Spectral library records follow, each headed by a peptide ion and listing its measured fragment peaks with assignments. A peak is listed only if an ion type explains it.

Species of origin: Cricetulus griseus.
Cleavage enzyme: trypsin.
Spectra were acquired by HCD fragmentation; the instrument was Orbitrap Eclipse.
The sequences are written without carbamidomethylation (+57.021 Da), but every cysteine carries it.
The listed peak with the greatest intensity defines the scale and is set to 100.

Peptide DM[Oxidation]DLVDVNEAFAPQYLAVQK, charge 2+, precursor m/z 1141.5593
226.12=12 (PQ internal)
229.12=8 (DL internal)
257.16=6 (y2-18)
258.14=12 (y2-17)
263.07=30 (b2)
275.17=12 (y2)
314.10=8 (b3-64)
328.19=6 (DLV internal)
360.09=7 (b3-18)
374.24=14 (y3)
376.15=8 (M[Oxidation]DL internal)
378.10=99 (b3)
389.18=15 (PQY internal)
443.21=6 (DLVD internal)
445.28=30 (y4)
463.19=38 (a4)
491.18=62 (b4)
502.27=14 (PQYL internal)
526.25=5 (b5-64)
558.36=15 (y5)
562.26=11 (a5)
572.24=6 (b5-18)
573.30=21 (PQYLA internal)
590.25=27 (b5)
641.28=5 (b6-64)
672.37=19 (PQYLAV internal)
687.27=12 (b6-18)
705.28=22 (b6)
721.42=16 (y6)
804.35=16 (b7)
946.54=100 (y8)
1017.57=53 (y9)
1047.43=7 (b9)
1164.64=31 (y10)
1235.68=28 (y11)
1364.72=13 (y12)
1478.77=38 (y13)
1479.77=40 (y13 M+1)
1577.84=11 (y14)
1578.84=12 (y14 M+1)
1692.86=29 (y15)
1693.86=36 (y15 M+1)
1791.93=9 (y16)
Confidence: very high

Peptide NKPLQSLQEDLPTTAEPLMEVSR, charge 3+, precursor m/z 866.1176
171.11=5 (PT-28 internal)
175.12=8 (y1)
181.10=5 (PT-18 internal)
199.11=7 (PT internal)
201.12=4 (SL internal)
226.12=12 (b2-17)
243.15=8 (b2)
282.14=10 (PTT-18 internal)
300.15=4 (PTT internal)
339.20=6 (PLQ internal)
361.22=6 (y3)
371.19=4 (LQE internal)
416.22=13 (y7(2+))
490.26=7 (y4)
500.24=15 (PTTAE internal)
577.30=14 (b10(2+))
581.34=5 (b5)
621.30=11 (y5)
656.83=6 (y12-18(2+))
665.84=30 (y12(2+))
668.38=5 (b6)
734.39=5 (y6)
774.41=5 (b14-18(2+))
781.46=5 (b7)
814.41=4 (y7-17)
831.44=100 (y7)
909.52=5 (b8)
960.48=33 (y8)
1031.52=28 (y9)
1132.57=25 (y10)
1153.59=23 (b10)
1233.62=16 (y11)
1238.68=4 (a11)
1248.66=4 (b11-18)
1249.65=7 (b11-17)
1266.67=49 (b11)
1312.66=7 (y12-18)
1330.67=51 (y12)
Confidence: very high

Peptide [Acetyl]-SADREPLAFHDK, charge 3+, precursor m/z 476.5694
129.10=5 (y1-18)
130.05=14 (b1)
130.09=3 (y1-17)
147.11=5 (y1)
183.08=7 (b2-18)
236.61=3 (b4(2+))
253.09=15 (HD internal)
262.14=15 (y2)
273.64=5 (y4(2+))
285.14=13 (FH internal)
292.13=4 (b5-18(2+))
301.13=6 (b5(2+))
309.16=7 (y5(2+))
340.65=3 (b6-18(2+))
349.66=4 (b6(2+))
356.17=11 (AFH internal)
381.19=4 (y3-18)
399.20=32 (y3)
400.16=7 (FHD internal)
401.18=3 (DRE internal)
414.22=6 (y7(2+))
433.56=3 (y11(3+))
444.22=6 (a4)
471.20=9 (AFHD internal)
472.21=22 (b4)
498.23=3 (DREP internal)
546.27=30 (y4)
556.80=8 (y9(2+))
573.26=13 (a5)
583.25=5 (b5-18)
599.30=3 (y5-18)
601.26=100 (b5)
605.30=5 (y10-18(2+))
614.31=20 (y10(2+))
617.30=70 (y5)
640.82=10 (y11-18(2+))
649.83=58 (y11(2+))
698.31=19 (b6)
730.39=14 (y6)
783.40=6 (a7)
811.39=17 (b7)
827.44=7 (y7)
882.43=8 (b8)
1029.50=3 (b9)
Confidence: very high

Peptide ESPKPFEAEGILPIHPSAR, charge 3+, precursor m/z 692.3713
175.12=3 (y1)
183.15=3 (LP-28 internal)
199.07=2 (b2-18)
211.14=2 (LP internal)
217.08=2 (b2)
226.16=16 (PK internal)
245.13=2 (PF internal)
258.11=1 (AEG internal)
284.15=11 (y5(2+))
348.20=3 (PIH internal)
374.17=3 (PFE internal)
389.22=30 (y7(2+))
430.24=26 (y4)
445.21=2 (PFEA internal)
445.76=13 (y8(2+))
527.75=3 (b10-18(2+))
530.82=2 (y10(2+))
536.75=7 (b10(2+))
567.30=15 (y5)
574.25=2 (PFEAE internal)
593.29=3 (b11(2+))
599.32=2 (PKPFE internal)
620.35=4 (y17(3+))
631.27=3 (PFEAEG internal)
670.35=2 (PKPFEA internal)
680.38=5 (y6)
686.37=7 (p-18(3+))
760.41=2 (y7-17)
777.44=100 (y7)
797.38=3 (b7-18)
815.40=2 (b7)
817.44=12 (y15(2+))
823.43=2 (b15(2+))
868.42=3 (b8-18)
886.43=2 (b8)
890.52=17 (y8)
930.01=2 (y17(2+))
1003.61=2 (y9)
1015.47=2 (b9)
1054.49=7 (b10-18)
1060.63=4 (y10)
1072.50=27 (b10)
1167.57=6 (b11-18)
1185.58=14 (b11)
1189.67=2 (y11)
1280.65=3 (b12-18)
1298.66=6 (b12)
Confidence: very high

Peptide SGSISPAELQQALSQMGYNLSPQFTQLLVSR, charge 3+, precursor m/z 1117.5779
175.12=23 (y1)
214.08=3 (b3-18)
226.12=8 (PQ internal)
228.13=5 (NL internal)
232.09=3 (b3)
256.13=3 (SPA internal)
262.15=20 (y2)
298.14=5 (PAE internal)
317.18=4 (a4)
327.17=5 (b4-18)
345.18=3 (b4)
361.22=15 (y3)
373.19=3 (PQF internal)
411.23=5 (PAEL internal)
414.20=9 (b5-18)
432.21=7 (b5)
474.30=10 (y4)
587.39=8 (y5)
594.84=28 (y10(2+))
600.30=3 (b7)
638.36=7 (y11(2+))
667.34=3 (PAELQQ internal)
711.33=5 (b8-18)
715.45=8 (y6)
729.34=9 (b8)
816.50=14 (y7)
824.42=7 (b9-18)
842.43=7 (b9)
963.56=15 (y8)
970.48=3 (b10)
1080.53=3 (b11-18)
1091.62=6 (y9)
1098.54=5 (b11)
1169.58=9 (b12)
1188.68=100 (y10)
1264.65=3 (b13-18)
1275.71=63 (y11)
1282.67=6 (b13)
1388.79=12 (y12)
1497.75=3 (b15)
1502.84=12 (y13)
1665.89=4 (y14)
1722.91=6 (y15)
Confidence: very high